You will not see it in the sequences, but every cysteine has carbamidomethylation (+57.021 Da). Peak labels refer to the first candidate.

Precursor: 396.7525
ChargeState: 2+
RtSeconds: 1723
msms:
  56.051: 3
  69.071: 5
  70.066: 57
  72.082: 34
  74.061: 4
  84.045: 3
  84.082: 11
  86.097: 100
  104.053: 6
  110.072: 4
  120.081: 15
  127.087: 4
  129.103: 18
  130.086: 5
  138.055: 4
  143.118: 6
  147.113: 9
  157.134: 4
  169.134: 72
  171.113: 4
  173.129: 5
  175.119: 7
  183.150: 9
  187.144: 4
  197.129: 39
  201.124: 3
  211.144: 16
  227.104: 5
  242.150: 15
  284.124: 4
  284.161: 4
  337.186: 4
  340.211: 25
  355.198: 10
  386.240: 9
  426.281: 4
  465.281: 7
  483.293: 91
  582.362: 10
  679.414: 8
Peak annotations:
mz,ion
70.066,Imm-P
72.082,Imm-V
84.082,Imm-K-NH3
86.097,Imm-L/I
129.103,y1-H2O
130.086,y1-NH3
147.113,y1
169.134,int(PV-CO)
183.150,a2
197.129,int(PV)
201.124,y2-NH3
211.144,b2
242.150,y5++
337.186,int(PPAA)
340.211,y7++
386.240,y4
483.293,y5
582.362,y6
679.414,y7
Best hit: IPVPPAAK (confidence 99%)
Theoretical neutral mass: 791.4905 Da
Mass error: -0.1 ppm
Explained intensity: 83%
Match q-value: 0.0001
Protein: Pyruvate carboxylase (Pden_4144, A1B9L4)
Protein's organism: Paracoccus denitrificans
Stretches of unproven order: P5-A7

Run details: Organism: Paracoccus denitrificans PD1222. Conditions of this sample: strain: PD1222; material: cells; time: mid-exponential phase; extract: SDS lysate, tryptic peptides (SP3). Cleaved with trypsin. Source instrument: Q Exactive.